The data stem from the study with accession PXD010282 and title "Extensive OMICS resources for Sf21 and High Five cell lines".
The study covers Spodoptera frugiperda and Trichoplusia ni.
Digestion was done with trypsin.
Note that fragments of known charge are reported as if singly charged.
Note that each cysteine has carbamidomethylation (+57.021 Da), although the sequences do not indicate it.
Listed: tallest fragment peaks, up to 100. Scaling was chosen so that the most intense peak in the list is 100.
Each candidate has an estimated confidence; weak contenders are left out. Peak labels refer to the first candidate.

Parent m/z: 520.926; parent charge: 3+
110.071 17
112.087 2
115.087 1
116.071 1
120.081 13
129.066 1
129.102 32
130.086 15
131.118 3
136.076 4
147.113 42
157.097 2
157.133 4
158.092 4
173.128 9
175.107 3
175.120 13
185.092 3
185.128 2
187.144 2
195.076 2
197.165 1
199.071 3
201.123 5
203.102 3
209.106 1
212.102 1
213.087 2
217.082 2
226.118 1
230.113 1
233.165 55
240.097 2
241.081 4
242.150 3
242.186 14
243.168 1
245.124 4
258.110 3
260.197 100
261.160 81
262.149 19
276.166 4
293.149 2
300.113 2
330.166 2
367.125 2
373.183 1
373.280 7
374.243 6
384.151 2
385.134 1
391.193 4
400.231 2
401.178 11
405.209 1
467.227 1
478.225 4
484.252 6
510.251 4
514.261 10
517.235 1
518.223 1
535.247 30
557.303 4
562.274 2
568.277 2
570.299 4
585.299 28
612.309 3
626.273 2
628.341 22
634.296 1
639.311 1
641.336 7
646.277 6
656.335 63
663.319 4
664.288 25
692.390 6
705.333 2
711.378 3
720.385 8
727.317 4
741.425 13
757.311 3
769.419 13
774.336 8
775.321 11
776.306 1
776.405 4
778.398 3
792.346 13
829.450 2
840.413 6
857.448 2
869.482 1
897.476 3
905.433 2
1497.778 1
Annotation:
656.34 b6+
535.25 y5+
585.30 b5+
664.29 y6+
628.34 a6+
262.15 y2+
175.12 y1+
769.42 b7+
792.35 y7+
741.43 a7+
775.32 y7-NH3+
401.18 b3+
514.26 b4+
774.34 y7-H2O+
646.28 y6-H2O+
158.09 y1-NH3+
478.23 y4+
557.30 a5+
245.12 y2-NH3+
391.19 y3+
897.48 b8+
112.09 imm(R-NH3)
568.28 b5-NH3+
905.43 y8+
384.15 b3-NH3+
869.48 a8+
517.24 y5-H2O+
518.22 y5-NH3+
639.31 b6-NH3+
373.18 a3+
Match: REDLAALQEGSESR (99%)
PTMs: none | Elemental formula: C62H105N21O26 | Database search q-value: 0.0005 | Measured neutral mass: 1559.756 Da | Order not shown by the fragments: R1-D3